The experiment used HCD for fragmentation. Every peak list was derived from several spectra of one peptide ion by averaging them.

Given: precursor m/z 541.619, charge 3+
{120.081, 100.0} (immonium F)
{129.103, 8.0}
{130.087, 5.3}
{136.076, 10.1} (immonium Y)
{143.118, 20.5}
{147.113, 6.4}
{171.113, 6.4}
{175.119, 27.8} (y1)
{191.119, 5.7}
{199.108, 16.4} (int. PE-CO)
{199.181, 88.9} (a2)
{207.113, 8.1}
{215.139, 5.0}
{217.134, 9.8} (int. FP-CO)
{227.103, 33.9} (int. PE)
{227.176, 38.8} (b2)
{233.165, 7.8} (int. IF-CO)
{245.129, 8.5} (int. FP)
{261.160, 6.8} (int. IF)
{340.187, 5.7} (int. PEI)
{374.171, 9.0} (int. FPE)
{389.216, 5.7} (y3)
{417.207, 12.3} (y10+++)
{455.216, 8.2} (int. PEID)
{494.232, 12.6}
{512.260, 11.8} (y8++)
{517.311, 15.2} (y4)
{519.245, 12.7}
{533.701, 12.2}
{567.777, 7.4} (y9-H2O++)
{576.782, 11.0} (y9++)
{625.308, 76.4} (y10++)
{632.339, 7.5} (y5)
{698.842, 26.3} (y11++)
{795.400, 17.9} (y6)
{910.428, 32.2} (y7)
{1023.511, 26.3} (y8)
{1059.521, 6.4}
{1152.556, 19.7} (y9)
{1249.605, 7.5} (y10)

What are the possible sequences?
1. IIFPEIDYDKVDR, 99%